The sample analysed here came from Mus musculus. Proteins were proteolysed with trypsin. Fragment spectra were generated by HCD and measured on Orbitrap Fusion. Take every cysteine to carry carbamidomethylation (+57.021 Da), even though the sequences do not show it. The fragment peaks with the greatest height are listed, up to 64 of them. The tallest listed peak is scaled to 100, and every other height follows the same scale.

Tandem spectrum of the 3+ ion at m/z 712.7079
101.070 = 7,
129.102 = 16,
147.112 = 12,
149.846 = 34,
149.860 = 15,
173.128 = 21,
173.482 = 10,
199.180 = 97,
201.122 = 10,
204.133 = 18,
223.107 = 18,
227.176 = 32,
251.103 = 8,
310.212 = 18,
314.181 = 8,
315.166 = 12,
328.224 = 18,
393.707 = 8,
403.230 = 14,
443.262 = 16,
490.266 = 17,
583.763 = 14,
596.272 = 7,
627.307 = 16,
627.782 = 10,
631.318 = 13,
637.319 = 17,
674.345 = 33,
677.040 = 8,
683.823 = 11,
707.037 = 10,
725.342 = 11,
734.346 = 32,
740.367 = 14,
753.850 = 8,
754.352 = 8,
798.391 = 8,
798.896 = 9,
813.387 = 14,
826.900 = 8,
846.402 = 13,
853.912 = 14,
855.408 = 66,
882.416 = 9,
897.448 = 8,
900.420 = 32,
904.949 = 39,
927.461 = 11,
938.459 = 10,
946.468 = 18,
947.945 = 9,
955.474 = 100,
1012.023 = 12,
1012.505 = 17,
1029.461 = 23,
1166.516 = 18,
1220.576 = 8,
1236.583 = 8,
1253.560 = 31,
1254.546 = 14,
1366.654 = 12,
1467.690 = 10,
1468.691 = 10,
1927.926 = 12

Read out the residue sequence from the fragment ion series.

Precursor m/z = 712.7079, charge = 3+, neutral mass = 2135.102 Da.

Series: y; read from: C-terminus; start: water plus a proton (19.018):
y1 147.112: +128.094 = K
y2 204.133: +57.021 = G
y4 403.230: +199.097 = possibly A + Q
y5 490.266: +87.036 = S
y? 813.387: +323.121 = possibly H + W
y? 900.420: +87.033 = S
y? 1029.461: +129.041 = E
y? 1166.516: +137.055 = H
y? 1253.560: +87.044 = S
y? 1366.654: +113.094 = L/I
y? 1467.690: +101.036 = T
From the last y ion to the intact peptide (MH+): 668.42 = residues left unassigned

b ladder, read from the N-terminal end, beginning with a proton (1.007):
b2 227.176: +226.169 = a mass that would fit L/I + L/I
b3 328.224: +101.048 = T

b 328.224 plus y 1467.690 differs from the neutral mass plus two protons by 341.20 = residues left unassigned

The steps fix [226.169]T[341.20]TLSHES[323.121]S[199.097]GK, where a mass stands for residues that they leave open. L stands for leucine or isoleucine, which have the same mass.

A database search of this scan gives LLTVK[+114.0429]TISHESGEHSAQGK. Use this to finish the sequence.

Gap 226.169 -> LL (226.168)
Gap 341.20 -> VK[+114.0429] (341.206)
Gap 323.121 -> GEH (323.123)
Gap 199.097 -> AQ (199.096)
The whole peptide comes to 2135.097 Da, against 2135.102 measured.

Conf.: 0.99
Fragment assignments: immonium Q (101.070) | y1-H2O (129.102) | y1 (147.112) | TV-CO internal (173.128) | a2 (199.180) | TV internal (201.122) | y2 (204.133) | b2 (227.176) | b3-H2O (310.212) | y3-H2O (314.181) | y3-NH3 (315.166) | b3 (328.224) | y4 (403.230) | TVK[+114.0429] internal (443.262) | y5 (490.266) | y11++ (583.763) | y17+++ (637.319) | y13++ (683.823) | parent-NH3+++ (707.037) | y14-H2O++ (725.342) | y14++ (734.346) | y8 (813.387) | y15-H2O++ (846.402) | y15++ (855.408) | y9-H2O (882.416) | y9 (900.420) | y16++ (904.949) | y17-H2O++ (946.468) | y17++ (955.474) | y18++ (1012.023) | y10 (1029.461) | y11 (1166.516) | y12 (1253.560) | y13 (1366.654) | y14 (1467.690) | y14 iso1 (1468.691)